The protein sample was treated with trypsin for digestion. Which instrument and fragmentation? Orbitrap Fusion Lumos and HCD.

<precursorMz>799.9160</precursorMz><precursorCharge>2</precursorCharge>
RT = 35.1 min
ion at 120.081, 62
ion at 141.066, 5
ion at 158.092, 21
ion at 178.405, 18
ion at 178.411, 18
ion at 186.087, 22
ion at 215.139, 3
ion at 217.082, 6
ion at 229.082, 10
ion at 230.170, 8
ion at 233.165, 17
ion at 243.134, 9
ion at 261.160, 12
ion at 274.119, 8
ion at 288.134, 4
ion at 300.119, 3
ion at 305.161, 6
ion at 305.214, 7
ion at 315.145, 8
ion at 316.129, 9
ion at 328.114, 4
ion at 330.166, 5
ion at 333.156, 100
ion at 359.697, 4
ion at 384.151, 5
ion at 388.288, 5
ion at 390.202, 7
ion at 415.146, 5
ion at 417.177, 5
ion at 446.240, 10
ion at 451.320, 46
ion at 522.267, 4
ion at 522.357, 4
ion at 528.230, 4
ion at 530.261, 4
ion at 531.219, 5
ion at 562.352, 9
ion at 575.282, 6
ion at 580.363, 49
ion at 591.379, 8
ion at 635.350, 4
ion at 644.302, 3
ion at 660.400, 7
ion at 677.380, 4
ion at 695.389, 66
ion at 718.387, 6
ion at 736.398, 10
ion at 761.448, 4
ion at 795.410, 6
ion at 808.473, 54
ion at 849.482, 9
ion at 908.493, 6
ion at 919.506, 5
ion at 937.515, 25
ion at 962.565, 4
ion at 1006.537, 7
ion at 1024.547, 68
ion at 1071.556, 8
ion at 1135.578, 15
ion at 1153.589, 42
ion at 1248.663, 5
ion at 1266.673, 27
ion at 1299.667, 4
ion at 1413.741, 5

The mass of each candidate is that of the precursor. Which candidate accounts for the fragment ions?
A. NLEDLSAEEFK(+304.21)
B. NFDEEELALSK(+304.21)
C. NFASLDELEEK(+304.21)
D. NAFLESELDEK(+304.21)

The answer is D. Series b and y, matched ions: 1 for A, 1 for B, 4 for C and 13 for D.

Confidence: 99%
Peaks accounted for:
451.320 y1
580.363 y2
695.389 y3
808.473 y4
937.515 y5
1024.547 y6
1153.589 y7
1266.673 y8
1413.741 y9
186.087 b2
333.156 b3
446.240 b4
575.282 b5
562.352 y2-H2O
677.380 y3-H2O
919.506 y5-H2O
1006.537 y6-H2O
1135.578 y7-H2O
1248.663 y8-H2O
315.145 b3-H2O
316.129 b3-NH3
644.302 b6-H2O
158.092 a2
305.161 a3
215.139 internal LE-CO
217.082 internal ES
233.165 internal FL-CO
243.134 internal LE
261.160 internal FL
330.166 internal LES
390.202 internal FLE
120.081 Imm-F
305.214 tag ion